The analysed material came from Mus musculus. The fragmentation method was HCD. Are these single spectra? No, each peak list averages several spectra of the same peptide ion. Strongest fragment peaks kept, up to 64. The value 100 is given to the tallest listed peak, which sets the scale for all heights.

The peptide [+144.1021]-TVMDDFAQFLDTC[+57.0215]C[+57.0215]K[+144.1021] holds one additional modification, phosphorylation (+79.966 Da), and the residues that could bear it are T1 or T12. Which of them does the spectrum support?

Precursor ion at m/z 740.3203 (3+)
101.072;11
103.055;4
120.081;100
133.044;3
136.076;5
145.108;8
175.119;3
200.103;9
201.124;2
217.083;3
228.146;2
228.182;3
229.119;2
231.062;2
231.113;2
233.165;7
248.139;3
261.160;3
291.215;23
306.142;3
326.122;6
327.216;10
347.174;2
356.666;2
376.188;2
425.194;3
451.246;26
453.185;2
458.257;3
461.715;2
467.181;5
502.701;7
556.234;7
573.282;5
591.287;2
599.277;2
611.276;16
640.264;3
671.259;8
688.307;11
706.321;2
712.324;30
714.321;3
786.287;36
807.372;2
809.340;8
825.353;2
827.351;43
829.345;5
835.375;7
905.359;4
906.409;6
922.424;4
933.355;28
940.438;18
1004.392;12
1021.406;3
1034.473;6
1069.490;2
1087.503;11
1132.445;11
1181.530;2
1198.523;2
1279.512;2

It is on T1, making the peptide [+144.1021]-T[+79.9663]VMDDFAQFLDTC[+57.0215]C[+57.0215]K[+144.1021]. T1 fits y4 at 712.324, b5 at 786.287 and y5 at 827.351; the alternative, T12, fails to.

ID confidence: confident
Fragment matches:
101.07 → imm Q
120.08 → imm F
133.04 → imm C(cam)
145.11 → cleaved tag
200.10 → int AQ
201.12 → int LD-CO
217.08 → int DT
229.12 → int LD
231.06 → int DD
231.11 → int VM
233.17 → int FL-CO
261.16 → int FL
291.22 → y1
306.14 → y3 2+
326.12 → b1
327.22 → b2-H3PO4
347.17 → int FAQ
356.67 → y4 2+
376.19 → int FLD
425.19 → b2
451.25 → y2
458.26 → b3-H3PO4
461.72 → y6-H2O 2+
556.23 → b3
573.28 → b4-H3PO4
599.28 → y8-H2O 2+
611.28 → y3
671.26 → b4
688.31 → b5-H3PO4
712.32 → y4
786.29 → b5
809.34 → y5-H2O
827.35 → y5
835.38 → b6-H3PO4
905.36 → a6
906.41 → b7-H3PO4
922.42 → y6-H2O
933.36 → b6
940.44 → y6
1004.39 → b7
1034.47 → b8-H3PO4
1069.49 → y7-H2O
1087.50 → y7
1132.45 → b8
1279.51 → b9